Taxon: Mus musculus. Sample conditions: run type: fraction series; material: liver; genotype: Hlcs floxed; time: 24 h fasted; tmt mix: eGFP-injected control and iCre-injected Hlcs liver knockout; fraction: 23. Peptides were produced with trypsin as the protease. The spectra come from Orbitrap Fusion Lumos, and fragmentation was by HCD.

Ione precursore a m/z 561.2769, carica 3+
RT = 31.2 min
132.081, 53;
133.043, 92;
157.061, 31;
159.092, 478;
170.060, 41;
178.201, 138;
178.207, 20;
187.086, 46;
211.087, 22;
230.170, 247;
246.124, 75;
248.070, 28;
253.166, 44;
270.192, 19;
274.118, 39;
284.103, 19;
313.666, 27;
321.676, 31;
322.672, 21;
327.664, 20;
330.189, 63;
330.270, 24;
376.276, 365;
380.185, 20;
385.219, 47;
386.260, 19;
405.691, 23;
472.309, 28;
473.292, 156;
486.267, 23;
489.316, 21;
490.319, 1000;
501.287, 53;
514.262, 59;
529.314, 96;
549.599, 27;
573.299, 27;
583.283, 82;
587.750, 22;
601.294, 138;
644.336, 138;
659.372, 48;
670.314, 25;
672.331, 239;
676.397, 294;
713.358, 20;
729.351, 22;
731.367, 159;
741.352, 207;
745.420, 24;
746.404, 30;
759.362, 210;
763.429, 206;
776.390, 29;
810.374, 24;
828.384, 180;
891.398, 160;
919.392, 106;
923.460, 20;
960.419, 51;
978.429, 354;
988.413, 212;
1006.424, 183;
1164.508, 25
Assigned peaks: y_1 376.276; y_2 490.319; y_3 676.397; y_4 763.429; y_5 923.460; b_2 270.192; b_3 385.219; b_4 514.262; b_5 601.294; b_6 672.331; b_7 759.362; b_7 2+ 380.185; b_8 919.392; b_9 1006.424; y_2-H2O 472.309; y_2-NH3 473.292; y_3-NH3 659.372; y_3-NH3 2+ 330.189; y_4-H2O 745.420; y_4-NH3 746.404; b_2-NH3 253.166; b_5-H2O 583.283; b_6-H2O 2+ 327.664; b_7-H2O 741.352; b_9-H2O 988.413; b_10-H2O 2+ 587.750; a_4 486.267; a_5 573.299; a_6 644.336; a_7 731.367; a_8 891.398; a_9 978.429; int. SW-CO 246.124; int. SC(+57.02) 248.070; int. SW 274.118; C(cam) immonium 133.043; W immonium 159.092; tag ion 230.170
Best match: IRDESASC(+57.02)SWNK(+229.16), probability 99%
Modified residues: carbamidomethylation on C8 and a TMT 6/10/11-plex tag on K12 | Calculated monoisotopic mass: 1680.8093 Da | Precursor neutral mass: 1680.809 Da